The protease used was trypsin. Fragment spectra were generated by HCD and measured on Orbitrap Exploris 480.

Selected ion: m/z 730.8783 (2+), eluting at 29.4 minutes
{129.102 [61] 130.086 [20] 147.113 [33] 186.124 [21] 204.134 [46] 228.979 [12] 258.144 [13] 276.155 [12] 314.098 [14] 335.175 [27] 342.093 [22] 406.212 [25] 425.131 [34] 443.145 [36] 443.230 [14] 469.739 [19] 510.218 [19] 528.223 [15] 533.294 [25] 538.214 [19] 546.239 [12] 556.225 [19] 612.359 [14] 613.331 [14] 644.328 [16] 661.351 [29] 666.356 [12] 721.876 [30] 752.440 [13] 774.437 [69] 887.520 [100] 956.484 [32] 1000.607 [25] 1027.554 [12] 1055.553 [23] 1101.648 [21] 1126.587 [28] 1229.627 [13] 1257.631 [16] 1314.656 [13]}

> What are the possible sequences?
RIQ(deam)VDGNTAVAMGK (high, 85%) or RIQVDGN(deam)TAVAMGK (very low, 5%)
The doubt is over which residue is modified.

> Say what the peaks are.
y1-H2O	129.102
y2	204.134
y1	147.113
b9	956.484
precursor-H2O++	721.876
b11	1126.587
y3	335.175
y4	406.212
b10	1055.553
y2-H2O	186.124
y1-NH3	130.086
b9-H2O++	469.739
b12	1257.631
b5	613.331
b8++	443.230
b13	1314.656
a12	1229.627
a10	1027.554

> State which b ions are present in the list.
b5, b8, b9, b10, b11, b12 and b13.

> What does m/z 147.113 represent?
What appears at m/z 147.113 is y1, namely the last residue (K), charge 1+.